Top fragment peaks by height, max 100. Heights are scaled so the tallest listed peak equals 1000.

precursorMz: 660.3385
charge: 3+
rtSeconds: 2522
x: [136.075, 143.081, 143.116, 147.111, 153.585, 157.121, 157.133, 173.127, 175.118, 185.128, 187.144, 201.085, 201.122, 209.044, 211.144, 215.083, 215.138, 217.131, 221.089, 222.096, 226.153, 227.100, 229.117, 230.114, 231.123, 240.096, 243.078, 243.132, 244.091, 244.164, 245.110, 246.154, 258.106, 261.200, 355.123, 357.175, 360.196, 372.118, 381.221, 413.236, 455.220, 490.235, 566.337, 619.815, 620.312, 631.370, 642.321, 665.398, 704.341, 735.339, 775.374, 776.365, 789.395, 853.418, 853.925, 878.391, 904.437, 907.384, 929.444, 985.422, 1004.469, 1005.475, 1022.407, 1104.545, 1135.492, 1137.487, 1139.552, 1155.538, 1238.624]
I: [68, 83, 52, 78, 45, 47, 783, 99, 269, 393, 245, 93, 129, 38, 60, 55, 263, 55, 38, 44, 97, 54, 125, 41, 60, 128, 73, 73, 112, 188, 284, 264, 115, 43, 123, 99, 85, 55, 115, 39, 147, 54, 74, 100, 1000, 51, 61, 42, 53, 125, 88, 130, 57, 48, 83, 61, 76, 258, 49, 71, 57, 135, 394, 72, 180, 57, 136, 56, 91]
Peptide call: AAIEQDLVDEETVGKHPK (prob. 90%)
Modified residues: none
Chemical formula: C85H139N23O31
Matched intensity: 13%
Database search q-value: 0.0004
Protein: Putative NADH-quinone oxidoreductase, subunit G (NITMOv2_0163, A0A0K2G6N0)
Precursor neutral mass: 1977.994 Da
What each peak is:
ion	m/z
b2	143.081
y1	147.111
y2-H2O	226.153
y2	244.164
y3	381.221
y5	566.337
y11²⁺	619.815
y6	665.398
y14-NH3²⁺	789.395
y15-H2O²⁺	853.418
y15-H2O²⁺ iso1	853.925
y10	1139.552
y11	1238.624

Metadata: Biological source: Nitrospira moscoviensis. The sample: run type: fraction series; strain: M-1; genome: NZ_CP011801.1; material: cells; medium: NOB mineral salts medium with nitrite; setting: membrane bioreactor, steady state; extract: soluble protein fraction, high pH reversed-phase fractionated; fraction: high pH fraction 2. The digestion used trypsin. Run on Q Exactive.